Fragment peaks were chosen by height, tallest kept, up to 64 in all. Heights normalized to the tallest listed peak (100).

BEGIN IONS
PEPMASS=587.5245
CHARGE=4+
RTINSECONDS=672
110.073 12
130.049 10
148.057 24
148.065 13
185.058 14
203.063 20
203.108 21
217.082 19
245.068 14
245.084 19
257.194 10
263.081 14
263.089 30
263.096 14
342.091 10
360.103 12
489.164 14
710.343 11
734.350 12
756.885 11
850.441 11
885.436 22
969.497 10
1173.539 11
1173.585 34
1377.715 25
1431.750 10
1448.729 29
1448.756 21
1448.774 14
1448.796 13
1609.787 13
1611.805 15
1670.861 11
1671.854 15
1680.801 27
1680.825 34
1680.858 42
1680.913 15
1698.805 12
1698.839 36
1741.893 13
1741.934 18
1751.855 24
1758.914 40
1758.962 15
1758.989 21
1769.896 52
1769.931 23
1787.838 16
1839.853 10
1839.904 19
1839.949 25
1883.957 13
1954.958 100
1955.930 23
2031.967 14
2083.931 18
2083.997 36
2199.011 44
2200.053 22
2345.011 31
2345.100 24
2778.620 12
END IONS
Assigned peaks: 148.057 y(1) | 263.089 y(2) | 1448.729 b(14) | 1611.805 b(15) | 1698.839 b(16) | 1769.896 b(17) | 885.436 b(17)^2 | 1955.930 b(19) | 2200.053 b(21) | 130.049 y(1)-H2O | 245.084 y(2)-H2O | 489.164 y(4)-H2O | 1431.750 b(14)-NH3 | 1680.825 b(16)-H2O | 1751.855 b(17)-H2O | 969.497 b(19)-H2O^2 | 1670.861 a(16) | 1741.893 a(17) | 342.091 int(DED-H2O) | 360.103 int(DED) | 1671.854 a(16) M+1
Best match: APGGGGKRYRAVYDYSAADEDE
Estimated probability: 0.90
Could also be: none in contention
Modified residues: none
Formula: C100H147N29O37
Calculated mass: 2346.0513 Da
Error: +7.5 ppm
Share of listed intensity explained: 32%
Cleavages seen: 7 of 21
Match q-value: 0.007
Protein match: LIM and SH3 domain protein 1 (LASP1, Q14847)
Position in protein: 199-220
Residues whose order the peaks leave open: A1-D14, A18-D19

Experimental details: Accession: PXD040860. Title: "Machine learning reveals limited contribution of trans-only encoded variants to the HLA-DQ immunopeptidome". Origin (species): Homo sapiens. Sample conditions: run type: fraction series; strain: IHW09063; material: HLA-homozygous B lymphoblastoid cells; medium: RPMI with 15% fetal bovine serum and sodium pyruvate; extract: HLA-DQ-bound peptides (SPVL3 antibody affinity eluate); fraction: RP-HPLC fraction 18. Was there a digestion step? No, the peptides were measured without protease treatment. Note that the instrument was TripleTOF 5600.